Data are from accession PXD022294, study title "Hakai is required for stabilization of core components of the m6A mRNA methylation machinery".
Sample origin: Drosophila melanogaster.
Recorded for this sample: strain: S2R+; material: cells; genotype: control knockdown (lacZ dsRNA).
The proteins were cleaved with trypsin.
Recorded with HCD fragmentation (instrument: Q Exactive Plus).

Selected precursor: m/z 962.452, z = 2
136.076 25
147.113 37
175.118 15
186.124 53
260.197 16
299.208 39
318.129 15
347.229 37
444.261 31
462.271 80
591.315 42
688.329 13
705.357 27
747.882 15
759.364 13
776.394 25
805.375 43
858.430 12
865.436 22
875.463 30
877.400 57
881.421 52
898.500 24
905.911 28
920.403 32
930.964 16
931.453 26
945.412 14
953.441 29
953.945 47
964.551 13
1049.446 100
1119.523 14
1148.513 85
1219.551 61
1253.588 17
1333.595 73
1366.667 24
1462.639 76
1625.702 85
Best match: LGKYENAVEDC[+125.0477]TESLK [99%]
Chemical formula: C82H130N20O31S
Fragment ions: 147.113 = y1; 260.197 = y2; 347.229 = y3; 805.375 = y6; 920.403 = y7; 1049.446 = y8; 1148.513 = y9; 1219.551 = y10; 1333.595 = y11; 1462.639 = y12; 1625.702 = y13; 877.400 = y14++; 905.911 = y15++; 299.208 = b3; 462.271 = b4; 591.315 = b5; 705.357 = b6; 776.394 = b7; 875.463 = b8; 1119.523 = b10; 444.261 = b4-H2O; 688.329 = b6-NH3; 759.364 = b7-NH3; 858.430 = b8-NH3; 953.441 = p-H2O++; 953.945 = p-NH3++; 186.124 = internal GK; 318.129 = internal TES; 136.076 = Imm-Y